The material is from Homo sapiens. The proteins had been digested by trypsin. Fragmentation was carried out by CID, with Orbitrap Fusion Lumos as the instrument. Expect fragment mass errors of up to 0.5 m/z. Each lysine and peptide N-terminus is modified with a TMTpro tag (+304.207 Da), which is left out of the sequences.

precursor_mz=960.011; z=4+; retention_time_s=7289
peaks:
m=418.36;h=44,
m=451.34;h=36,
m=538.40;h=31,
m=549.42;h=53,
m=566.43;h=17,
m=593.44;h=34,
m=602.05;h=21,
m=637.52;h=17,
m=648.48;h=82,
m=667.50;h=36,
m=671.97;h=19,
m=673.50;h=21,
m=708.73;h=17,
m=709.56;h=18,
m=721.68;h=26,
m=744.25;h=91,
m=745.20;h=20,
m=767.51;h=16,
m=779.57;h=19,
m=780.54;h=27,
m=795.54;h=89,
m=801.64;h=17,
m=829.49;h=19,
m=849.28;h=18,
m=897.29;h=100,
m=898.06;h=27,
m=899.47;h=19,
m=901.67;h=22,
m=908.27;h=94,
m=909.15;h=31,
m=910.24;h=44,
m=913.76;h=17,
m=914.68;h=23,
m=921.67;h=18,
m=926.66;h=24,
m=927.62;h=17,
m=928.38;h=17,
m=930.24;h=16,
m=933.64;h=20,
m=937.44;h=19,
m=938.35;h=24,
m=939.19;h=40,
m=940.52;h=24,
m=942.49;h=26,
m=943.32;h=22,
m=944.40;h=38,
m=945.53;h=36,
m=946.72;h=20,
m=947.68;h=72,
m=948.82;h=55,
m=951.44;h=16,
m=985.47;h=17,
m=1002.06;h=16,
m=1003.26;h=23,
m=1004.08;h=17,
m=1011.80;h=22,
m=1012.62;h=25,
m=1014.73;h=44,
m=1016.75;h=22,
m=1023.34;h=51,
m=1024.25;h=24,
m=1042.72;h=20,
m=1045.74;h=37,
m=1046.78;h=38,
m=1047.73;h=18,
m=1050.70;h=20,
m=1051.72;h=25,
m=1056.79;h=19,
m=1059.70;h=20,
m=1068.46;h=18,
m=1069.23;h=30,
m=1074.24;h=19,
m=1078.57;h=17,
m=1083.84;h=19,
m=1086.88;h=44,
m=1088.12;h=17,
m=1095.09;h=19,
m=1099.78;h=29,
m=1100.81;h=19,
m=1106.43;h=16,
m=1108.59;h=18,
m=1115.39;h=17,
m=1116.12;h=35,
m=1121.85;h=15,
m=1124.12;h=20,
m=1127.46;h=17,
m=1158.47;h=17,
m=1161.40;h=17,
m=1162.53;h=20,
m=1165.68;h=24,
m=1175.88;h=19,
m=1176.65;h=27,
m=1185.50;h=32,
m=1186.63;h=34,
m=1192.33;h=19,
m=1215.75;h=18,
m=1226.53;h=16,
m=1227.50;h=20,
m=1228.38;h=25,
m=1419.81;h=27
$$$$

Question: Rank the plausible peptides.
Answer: LAALQLMQQNASQLETPSSLENGGPSSLESK
Estimated confidence: very strong, 99%

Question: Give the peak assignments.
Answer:
- 418.36: b1
- 451.34: y1
- 538.40: y2
- 667.50: y3
- 673.50: b4
- 780.54: y4
- 801.64: b5
- 897.29: y15^2
- 914.68: b6
- 947.68: y16^2
- 1023.34: b16^2
- 1045.74: b7
- 1051.72: y7
- 1108.59: y8
- 1115.39: b18^2
- 1165.68: y9